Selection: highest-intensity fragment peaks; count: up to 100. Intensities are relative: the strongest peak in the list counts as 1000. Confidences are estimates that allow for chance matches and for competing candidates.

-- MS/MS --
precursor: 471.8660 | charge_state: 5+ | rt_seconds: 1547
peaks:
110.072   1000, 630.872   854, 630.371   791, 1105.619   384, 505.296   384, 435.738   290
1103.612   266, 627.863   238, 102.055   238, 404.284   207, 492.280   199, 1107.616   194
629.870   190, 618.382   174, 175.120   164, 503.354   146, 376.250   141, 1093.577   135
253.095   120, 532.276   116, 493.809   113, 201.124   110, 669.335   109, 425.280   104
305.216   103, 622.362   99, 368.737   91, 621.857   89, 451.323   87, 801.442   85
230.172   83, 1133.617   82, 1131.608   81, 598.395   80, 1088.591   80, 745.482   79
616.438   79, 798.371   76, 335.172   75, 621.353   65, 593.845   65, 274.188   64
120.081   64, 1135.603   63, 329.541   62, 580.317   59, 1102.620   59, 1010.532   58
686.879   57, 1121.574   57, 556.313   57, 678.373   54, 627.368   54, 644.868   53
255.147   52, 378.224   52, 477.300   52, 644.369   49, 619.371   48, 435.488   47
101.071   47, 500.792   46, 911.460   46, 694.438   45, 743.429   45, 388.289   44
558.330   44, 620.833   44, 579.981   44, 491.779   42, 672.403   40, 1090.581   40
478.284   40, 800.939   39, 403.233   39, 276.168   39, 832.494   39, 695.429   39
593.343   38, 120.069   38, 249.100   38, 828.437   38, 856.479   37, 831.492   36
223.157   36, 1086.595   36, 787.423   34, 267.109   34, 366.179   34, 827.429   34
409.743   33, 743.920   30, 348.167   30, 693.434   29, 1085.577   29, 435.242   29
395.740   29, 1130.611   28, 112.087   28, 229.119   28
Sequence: (+304.21)-AEIHDLQEEHIK(+304.21)ER
Probability: 99%
PTMs: a TMTpro tag on the N-terminus and a TMTpro tag on K12
Molecular formula: C90[13C]14H169N25[15N]4O32
Calculated monoisotopic mass: 2354.2840 Da
Error: +4.1 ppm
Matched intensity: 35%
Bonds covered: 12 of 13
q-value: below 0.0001
Taxon: Mus musculus
Residues the ladder does not order: K12-E13
Fragment assignments: 110.072 [immonium H]; 505.296 [b2]; 435.738 [b5++]; 102.055 [immonium E]; 492.280 [b6++]; 618.382 [b3]; 175.120 [y1]; 376.250 [b1]; 493.809 [y5++]; 425.280 [y4++]; 305.216 [whole tag]; 368.737 [y3++]; 329.541 [y5+++]; 580.317 [y11+++ iso1]; 686.879 [y8++]; 556.313 [b7++]; 678.373 [y8-NH3++]; 378.224 [b4++]; 477.300 [a2]; 101.071 [immonium Q]; 743.429 [y9++]; 558.330 [y6++]; 620.833 [b8++]; 579.981 [y11+++]; 800.939 [y10++]; 366.179 [internal IHD]; 112.087 [immonium R-NH3]
Apparently also in the isolation window: (+304.21)-VVLEHEEVR (3+), giving 274.188 [y2]; 403.233 [y3]; 503.354 [b2]; 532.276 [y4]; 616.438 [b3]; 669.335 [y5]; 745.482 [b4]; 911.460 [y7]; 1010.532 [y8]

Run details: The origin of the sample is Mus musculus. Conditions of this sample: material: medial prefrontal cortex. The protein sample was treated with trypsin for digestion. MS instrument: Orbitrap Fusion Lumos.